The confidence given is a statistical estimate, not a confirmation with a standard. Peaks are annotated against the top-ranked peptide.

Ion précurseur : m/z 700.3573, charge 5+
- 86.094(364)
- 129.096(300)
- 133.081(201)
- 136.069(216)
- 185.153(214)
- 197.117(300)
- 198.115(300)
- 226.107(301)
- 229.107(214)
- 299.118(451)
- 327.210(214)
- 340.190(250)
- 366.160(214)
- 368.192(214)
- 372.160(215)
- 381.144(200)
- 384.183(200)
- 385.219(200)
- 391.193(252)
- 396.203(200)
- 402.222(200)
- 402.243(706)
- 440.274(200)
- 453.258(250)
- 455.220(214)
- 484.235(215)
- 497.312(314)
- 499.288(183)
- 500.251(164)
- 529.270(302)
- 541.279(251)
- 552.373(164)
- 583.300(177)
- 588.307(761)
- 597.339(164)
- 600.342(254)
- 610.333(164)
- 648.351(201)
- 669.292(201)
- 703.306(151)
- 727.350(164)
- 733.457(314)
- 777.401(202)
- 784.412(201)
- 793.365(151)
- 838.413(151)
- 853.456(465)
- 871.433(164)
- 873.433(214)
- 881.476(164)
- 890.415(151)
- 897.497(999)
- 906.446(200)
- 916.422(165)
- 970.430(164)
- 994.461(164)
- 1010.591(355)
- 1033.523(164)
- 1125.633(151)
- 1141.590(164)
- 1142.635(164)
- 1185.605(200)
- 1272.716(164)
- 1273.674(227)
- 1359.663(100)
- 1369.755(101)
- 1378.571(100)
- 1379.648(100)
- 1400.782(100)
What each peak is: 402.243 (y4) | 588.307 (y6) | 897.497 (y9) | 1010.591 (y10) | 1125.633 (y11) | 1272.716 (y12) | 1400.782 (y13) | 1273.674 (y24++) | 497.312 (b6) | 853.456 (b9) | 327.210 (y3-H2O) | 385.219 (y4-NH3) | 500.251 (y5-NH3) | 1185.605 (y22-H2O++) | 610.333 (b7-H2O) | 391.193 (internal KFD) | 86.094 (L/I immonium)
Peptide: IVAGVGMPQVSAIDNC(cam)VEVASKFDIPVIADGGIR, 0.90
PTMs: carbamidomethylation on C16; Formula: C153H253N41O48S2; Monoisotopic mass: 3496.8058 Da; Explained intensity: 35%; Source protein: Inosine-5'-monophosphate dehydrogenase (guaB, P56088); Protein positions: 304-337; Neutral mass: 3496.750 Da

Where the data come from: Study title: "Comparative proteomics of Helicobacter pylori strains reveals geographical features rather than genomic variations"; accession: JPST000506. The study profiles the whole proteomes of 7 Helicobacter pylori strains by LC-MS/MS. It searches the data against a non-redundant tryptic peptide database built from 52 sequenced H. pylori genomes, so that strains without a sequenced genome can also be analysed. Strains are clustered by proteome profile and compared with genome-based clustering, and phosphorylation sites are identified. Experimental condition: organism: Helicobacter pylori. The protein sample was treated with trypsin for digestion.